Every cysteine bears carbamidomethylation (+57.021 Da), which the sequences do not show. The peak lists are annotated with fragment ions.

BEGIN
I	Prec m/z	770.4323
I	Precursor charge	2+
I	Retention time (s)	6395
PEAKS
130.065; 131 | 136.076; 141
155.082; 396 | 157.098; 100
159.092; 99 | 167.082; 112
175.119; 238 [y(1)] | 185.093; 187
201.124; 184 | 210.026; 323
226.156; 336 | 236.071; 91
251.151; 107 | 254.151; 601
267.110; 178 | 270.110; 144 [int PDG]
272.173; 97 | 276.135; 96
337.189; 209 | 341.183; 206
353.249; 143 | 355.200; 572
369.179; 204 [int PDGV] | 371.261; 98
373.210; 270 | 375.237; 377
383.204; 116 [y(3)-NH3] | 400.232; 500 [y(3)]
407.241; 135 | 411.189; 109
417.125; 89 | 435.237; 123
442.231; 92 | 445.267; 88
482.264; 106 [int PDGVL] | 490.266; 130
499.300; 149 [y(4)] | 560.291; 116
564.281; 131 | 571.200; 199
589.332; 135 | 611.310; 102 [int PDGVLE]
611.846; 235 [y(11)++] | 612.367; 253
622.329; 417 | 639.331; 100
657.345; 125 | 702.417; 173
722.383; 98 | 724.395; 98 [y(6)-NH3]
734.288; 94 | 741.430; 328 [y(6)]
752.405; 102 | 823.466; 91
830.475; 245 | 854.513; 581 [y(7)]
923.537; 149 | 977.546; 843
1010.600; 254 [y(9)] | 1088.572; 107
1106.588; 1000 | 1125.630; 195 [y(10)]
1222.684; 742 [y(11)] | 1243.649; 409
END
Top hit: FGIPDGVLELVPQR
How sure: 0.99
Modifications: none
Calculated mass: 1538.8457 Da
Mass error: +2.8 ppm
Intensity explained: 27%
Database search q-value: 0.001
Organism: Homo sapiens
Precursor neutral mass: 1538.850 Da

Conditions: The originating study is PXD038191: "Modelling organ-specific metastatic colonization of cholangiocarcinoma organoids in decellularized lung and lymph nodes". The sample derives from Homo sapiens. Sample details: material: decellularized lung tissue. The proteins had been digested by trypsin. Instrument: Orbitrap Fusion Lumos (fragmentation by HCD).